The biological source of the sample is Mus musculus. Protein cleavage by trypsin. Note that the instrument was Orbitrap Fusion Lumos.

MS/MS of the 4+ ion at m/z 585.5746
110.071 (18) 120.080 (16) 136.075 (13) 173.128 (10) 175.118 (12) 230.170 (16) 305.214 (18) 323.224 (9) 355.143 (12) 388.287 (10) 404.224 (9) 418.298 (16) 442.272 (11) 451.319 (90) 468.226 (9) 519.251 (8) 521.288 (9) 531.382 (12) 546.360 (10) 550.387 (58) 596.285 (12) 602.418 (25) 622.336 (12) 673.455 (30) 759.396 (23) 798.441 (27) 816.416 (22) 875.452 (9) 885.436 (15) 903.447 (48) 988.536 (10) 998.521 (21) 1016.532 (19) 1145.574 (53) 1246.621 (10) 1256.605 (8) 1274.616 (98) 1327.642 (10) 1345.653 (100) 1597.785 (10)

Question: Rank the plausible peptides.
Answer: (tmtpro)-SETHGSLEEAMLTVVK(tmtpro)
Certainty: very strong, 99%
Runners-up: none in contention

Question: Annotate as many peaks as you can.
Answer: [(110.071, "imm(H)"), (305.214, "whole tag"), (451.319, "y1"), (521.288, "b2"), (550.387, "y2"), (622.336, "b3"), (759.396, "b4"), (816.416, "b5"), (875.452, "a6"), (885.436, "b6-H2O"), (903.447, "b6"), (988.536, "a7"), (998.521, "b7-H2O"), (1016.532, "b7"), (1145.574, "b8"), (1246.621, "a9"), (1256.605, "b9-H2O"), (1274.616, "b9"), (1327.642, "b10-H2O"), (1345.653, "b10")]

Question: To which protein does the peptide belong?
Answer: Annexin A8 (Anxa8, O35640), residues 234 to 249.

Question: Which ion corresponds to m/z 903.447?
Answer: What appears at m/z 903.447 is b6, namely the first 6 residues (SETHGS), charge 1+.

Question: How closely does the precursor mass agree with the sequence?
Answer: The computed m/z is 585.5748; the error is therefore -0.3 ppm.

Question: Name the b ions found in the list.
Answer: b2, b3, b4, b5, b6, b7, b8, b9 and b10.